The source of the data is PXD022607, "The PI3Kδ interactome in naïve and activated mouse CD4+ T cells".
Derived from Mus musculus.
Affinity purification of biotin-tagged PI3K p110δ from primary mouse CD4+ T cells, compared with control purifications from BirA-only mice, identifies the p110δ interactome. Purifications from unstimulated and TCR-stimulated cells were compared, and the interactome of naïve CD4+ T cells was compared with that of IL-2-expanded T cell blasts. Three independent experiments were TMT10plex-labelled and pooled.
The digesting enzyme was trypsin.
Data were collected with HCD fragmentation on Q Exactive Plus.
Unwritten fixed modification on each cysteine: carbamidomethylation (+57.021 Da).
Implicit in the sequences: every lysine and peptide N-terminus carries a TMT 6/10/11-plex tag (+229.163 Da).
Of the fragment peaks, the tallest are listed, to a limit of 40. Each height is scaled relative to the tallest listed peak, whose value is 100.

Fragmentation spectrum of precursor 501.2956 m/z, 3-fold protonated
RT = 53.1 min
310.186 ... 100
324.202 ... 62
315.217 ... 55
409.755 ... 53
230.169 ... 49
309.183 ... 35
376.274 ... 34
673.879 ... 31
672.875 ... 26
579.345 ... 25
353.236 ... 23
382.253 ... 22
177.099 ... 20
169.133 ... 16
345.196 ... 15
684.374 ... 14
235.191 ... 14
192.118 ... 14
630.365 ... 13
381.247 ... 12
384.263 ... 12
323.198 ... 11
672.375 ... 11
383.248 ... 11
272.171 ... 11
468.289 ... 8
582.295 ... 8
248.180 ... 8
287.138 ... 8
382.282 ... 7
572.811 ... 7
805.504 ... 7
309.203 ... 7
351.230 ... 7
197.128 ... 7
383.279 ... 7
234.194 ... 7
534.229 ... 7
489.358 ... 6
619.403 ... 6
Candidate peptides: no confident match